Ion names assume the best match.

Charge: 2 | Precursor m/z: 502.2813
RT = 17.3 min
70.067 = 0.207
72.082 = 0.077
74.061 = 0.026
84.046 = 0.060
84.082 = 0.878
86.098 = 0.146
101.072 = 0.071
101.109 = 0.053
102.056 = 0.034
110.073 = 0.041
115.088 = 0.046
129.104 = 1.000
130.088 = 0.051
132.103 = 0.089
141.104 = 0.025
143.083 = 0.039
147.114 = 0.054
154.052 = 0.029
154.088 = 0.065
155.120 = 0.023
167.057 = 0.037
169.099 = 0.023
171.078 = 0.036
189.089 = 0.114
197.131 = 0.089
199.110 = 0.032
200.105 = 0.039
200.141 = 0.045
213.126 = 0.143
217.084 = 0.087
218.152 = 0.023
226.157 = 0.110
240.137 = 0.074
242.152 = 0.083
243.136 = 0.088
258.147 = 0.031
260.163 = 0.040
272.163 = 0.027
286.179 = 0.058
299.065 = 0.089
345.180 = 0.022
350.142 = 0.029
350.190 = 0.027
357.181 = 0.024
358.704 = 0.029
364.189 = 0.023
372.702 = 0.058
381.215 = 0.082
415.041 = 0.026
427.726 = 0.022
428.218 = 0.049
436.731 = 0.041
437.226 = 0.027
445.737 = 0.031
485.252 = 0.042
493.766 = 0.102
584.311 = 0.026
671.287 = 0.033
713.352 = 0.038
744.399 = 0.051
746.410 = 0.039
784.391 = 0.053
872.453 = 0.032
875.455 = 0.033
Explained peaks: 132.103 y1 +L; 260.163 y2 +Q; 746.410 y7; 875.455 y8 +E; 258.147 b2 +KE; 345.180 b3 +S; 744.399 b7; 372.702 b7++; 872.453 b8 +Q; 436.731 b8++; 242.152 y2-H2O; 243.136 y2-NH3; 240.137 b2-H2O; 584.311 b5-H2O; 364.189 b7-NH3++; 427.726 b8-H2O++; 428.218 b8-NH3++; 101.109 a1; 493.766 precursor-NH3++; 84.046 imm(E-H2O); 84.082 imm(K-NH3); 86.098 imm(L/I); 101.072 imm(Q); 102.056 imm(E); 437.226 b8++ 13C
Suggested sequence: KESKEAAQL - firm
Mods: none | Monoisotopic mass: 1002.5346 Da | Precursor mass error: +13.4 ppm | Explained intensity: 42% | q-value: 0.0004 | From protein: AP-1 complex subunit gamma-like 2 (AP1G2, O75843) | Protein positions: 600-608 | Organism: Homo sapiens | Observed mass: 1002.548 Da | Order not fixed by the main ion series: K4-A7

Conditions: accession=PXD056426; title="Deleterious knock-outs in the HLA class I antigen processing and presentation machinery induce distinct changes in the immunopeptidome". Derived from Homo sapiens. Conditions of this sample: strain: HAP1; material: cultured cells; extract: HLA class I immunopeptides (W6/32 immunoprecipitation). The experiment did not involve protease digestion of the sample. For these measurements the instrument was Q Exactive HF and fragmentation was done by HCD.